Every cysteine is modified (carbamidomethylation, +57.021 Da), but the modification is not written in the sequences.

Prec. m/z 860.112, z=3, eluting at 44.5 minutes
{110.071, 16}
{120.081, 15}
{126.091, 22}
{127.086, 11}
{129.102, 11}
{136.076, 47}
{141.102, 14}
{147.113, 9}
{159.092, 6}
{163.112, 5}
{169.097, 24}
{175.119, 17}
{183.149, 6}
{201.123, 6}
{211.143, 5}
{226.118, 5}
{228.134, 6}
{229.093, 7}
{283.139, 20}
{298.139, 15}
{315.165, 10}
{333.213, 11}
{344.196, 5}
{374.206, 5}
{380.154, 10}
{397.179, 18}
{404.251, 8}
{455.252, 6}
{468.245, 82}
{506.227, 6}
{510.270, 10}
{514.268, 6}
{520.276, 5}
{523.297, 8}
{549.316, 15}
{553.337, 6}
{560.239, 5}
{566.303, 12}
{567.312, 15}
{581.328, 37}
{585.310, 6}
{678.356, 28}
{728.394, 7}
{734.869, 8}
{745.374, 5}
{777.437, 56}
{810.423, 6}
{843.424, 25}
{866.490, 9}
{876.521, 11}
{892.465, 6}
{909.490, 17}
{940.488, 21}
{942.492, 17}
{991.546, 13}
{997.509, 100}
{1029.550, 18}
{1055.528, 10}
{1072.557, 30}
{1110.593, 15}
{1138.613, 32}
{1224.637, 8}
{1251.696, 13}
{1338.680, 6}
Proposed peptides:
1. K[Carbamyl]SIGHPFVYPANNLGYVENFLR | 0.85
2. none of these | 0.15
Mods: carbamylation on K1 | Intensity explained: 48% | Cleavages seen: 13 of 21 | Measured neutral mass: 2577.314 Da | Residues whose order the peaks leave open: K1-H5, P6-F7, Y16-V17, N19-L21
Matched peaks:
mz,ion
110.071,Imm-H
120.081,Imm-F
136.076,Imm-Y
141.102,internal PA-CO
169.097,internal PA
175.119,y1
201.123,internal SI
228.134,internal NL
229.093,internal NN
283.139,internal PAN
344.196,internal PFV
455.252,b8++
506.227,internal YVEN
510.270,internal PANNL
549.316,y4
566.303,b5
585.310,b10++
678.356,y5
734.869,b13++
745.374,y13-NH3++
810.423,b7
892.465,b8-NH3
909.490,b8
940.488,y7
997.509,y8
1055.528,b9-NH3
1072.557,b9
1110.593,y9
1224.637,y10
1338.680,y11

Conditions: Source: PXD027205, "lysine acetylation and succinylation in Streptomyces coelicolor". The sample derives from Streptomyces coelicolor. Protease used: trypsin. Which instrument and fragmentation? Q Exactive HF-X and HCD.